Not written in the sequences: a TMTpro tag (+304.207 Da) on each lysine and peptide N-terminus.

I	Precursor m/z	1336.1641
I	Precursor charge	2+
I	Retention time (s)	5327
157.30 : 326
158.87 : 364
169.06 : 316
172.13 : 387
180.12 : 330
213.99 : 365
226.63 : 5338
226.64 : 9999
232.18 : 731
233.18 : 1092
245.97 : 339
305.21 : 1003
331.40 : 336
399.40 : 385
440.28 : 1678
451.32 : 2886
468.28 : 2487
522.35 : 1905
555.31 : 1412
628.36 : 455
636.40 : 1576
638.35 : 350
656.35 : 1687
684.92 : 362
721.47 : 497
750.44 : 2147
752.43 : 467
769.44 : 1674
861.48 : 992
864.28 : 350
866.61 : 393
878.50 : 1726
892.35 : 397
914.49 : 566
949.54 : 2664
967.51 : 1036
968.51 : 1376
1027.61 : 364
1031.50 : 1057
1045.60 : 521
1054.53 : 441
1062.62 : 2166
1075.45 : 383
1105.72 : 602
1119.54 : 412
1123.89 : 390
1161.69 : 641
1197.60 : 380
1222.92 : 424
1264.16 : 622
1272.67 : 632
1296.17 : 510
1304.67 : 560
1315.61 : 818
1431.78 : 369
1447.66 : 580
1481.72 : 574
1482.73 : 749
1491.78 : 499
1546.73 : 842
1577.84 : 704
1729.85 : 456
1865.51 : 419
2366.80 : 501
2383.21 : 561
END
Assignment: YSTLM[Oxidation]DSM[Oxidation]NMVLAQNNAK (65%); else YSTLM[Oxidation]DSMNM[Oxidation]VLAQNNAK (30%)
Too few site-determining ions to place the modification firmly.
Source protein: Nebulin (Neb, A0A571BF58); Protein positions: 1964-1981; Species: Mus musculus; Observed mass: 2670.314 Da
Peak identities under the best match: 451.32 y1 +K, 522.35 y2 +A, 636.40 y3 +N, 750.44 y4 +N, 878.50 y5 +Q, 949.54 y6 +A, 1062.62 y7 +L, 1161.69 y8 +V, 468.28 b1 +Y, 555.31 b2 +S, 656.35 b3 +T, 769.44 b4 +L, 1031.50 b6 +M[Oxidation]D, 861.48 y5-NH3, 1045.60 y7-NH3, 638.35 b3-H2O, 967.51 b6-CH4SO, 1054.53 b7-CH4SO, 1315.61 b9-CH4SO, 1729.85 b13-CH4SO, 440.28 a1, 628.36 a3, 305.21 cleaved tag

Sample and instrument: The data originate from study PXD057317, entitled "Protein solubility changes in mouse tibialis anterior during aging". Sample: Mus musculus. Tissue fractions run on short SDS gels, in-gel trypsin digestion, 18-plex TMT labelling, pooled, basic pH reverse-phase HPLC fractionation, nano C18 LC-MS/MS (90 min) on Orbitrap Exploris 480, data-dependent HCD. Conditions of this sample: material: tibialis anterior muscle; fraction: 42. Protein digestion was performed with trypsin. Instrument = Orbitrap Exploris 480; fragmentation = HCD.